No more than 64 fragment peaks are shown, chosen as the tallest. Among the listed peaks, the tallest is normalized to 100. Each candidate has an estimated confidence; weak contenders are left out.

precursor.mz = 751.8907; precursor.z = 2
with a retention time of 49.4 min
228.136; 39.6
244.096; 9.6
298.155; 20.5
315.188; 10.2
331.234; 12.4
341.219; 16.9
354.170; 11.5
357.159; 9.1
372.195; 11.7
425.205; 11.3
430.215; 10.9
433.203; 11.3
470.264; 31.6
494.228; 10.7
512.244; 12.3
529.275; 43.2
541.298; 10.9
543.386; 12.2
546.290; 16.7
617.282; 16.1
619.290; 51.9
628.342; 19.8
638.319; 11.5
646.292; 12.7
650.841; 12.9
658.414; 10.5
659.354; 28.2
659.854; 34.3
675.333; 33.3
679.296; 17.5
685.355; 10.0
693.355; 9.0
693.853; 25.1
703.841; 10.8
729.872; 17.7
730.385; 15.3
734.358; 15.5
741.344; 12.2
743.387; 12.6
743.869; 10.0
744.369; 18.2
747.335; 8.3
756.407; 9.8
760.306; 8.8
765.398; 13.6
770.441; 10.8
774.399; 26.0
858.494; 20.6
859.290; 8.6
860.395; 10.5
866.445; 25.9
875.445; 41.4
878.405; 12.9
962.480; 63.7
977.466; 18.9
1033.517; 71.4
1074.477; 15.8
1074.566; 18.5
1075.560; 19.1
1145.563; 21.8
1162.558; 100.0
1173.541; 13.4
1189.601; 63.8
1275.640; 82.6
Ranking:
- VQIEASTVEIEER (confidence 0.99)
Mods: none
Calculated mass: 1501.7624 Da
Mass error: +3.0 ppm
Intensity explained: 41%
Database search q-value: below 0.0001
From protein: Septin-2 (SEPTIN2, Q15019)
Location: 79-91
Order not shown by the fragments: V1-Q2, E11-R13
Explained peaks:
1162.558 → y10
1275.640 → y11
1033.517 → y9
962.480 → y8
875.445 → y7
228.136 → b2
675.333 → y5
470.264 → b4
774.399 → y6
341.219 → b3
546.290 → y4
743.387 → precursor-NH3^2
638.319 → y11^2
433.203 → y3
541.298 → b5
693.355 → y12-H2O^2

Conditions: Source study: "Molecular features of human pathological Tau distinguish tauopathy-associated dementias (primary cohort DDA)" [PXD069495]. In terms of species, the sample is from Homo sapiens. Conditions of this sample: material: cerebral cortex; clinical group: Alzheimer disease; extract: sarkosyl-insoluble fraction. Digestion enzyme: trypsin. The measurements were made on timsTOF Pro.